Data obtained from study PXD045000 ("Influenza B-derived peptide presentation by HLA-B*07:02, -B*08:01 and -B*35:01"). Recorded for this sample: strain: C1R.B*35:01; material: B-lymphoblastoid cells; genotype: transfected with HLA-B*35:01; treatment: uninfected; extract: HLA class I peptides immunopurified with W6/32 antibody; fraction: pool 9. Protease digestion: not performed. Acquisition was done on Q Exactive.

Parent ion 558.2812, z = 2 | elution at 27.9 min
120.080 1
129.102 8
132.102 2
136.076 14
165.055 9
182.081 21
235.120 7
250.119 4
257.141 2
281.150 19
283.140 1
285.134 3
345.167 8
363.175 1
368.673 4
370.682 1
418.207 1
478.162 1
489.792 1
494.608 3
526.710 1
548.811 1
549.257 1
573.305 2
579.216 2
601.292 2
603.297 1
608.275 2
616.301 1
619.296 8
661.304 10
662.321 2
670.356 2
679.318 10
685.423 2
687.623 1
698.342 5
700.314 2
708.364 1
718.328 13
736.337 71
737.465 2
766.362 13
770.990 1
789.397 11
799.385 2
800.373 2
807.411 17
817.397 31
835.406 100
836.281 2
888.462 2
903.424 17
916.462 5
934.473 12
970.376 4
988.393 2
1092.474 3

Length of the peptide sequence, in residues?
Residues: 11.

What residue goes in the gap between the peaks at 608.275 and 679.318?
Measured gap 71.043 versus residue mass 71.037: a match to alanine (A).

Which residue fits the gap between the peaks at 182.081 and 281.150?
The observed gap, 99.069, agrees with the residue mass of valine (V), 99.068.

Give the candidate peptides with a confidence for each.
HPQGSTAGVVY
Match confidence: 0.99

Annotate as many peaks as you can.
{"imm Y": 136.076, "y1": 182.081, "b2": 235.120, "y2": 281.150, "int. PQG": 283.140, "b3-H2O": 345.167, "b3": 363.175, "b8(2+)": 368.673, "b9(2+)": 418.207, "b6": 608.275, "b7-H2O": 661.304, "b7": 679.318, "b8-H2O": 718.328, "b8": 736.337, "a9": 807.411, "b9-H2O": 817.397, "b9": 835.406, "b10-H2O": 916.462, "b10": 934.473}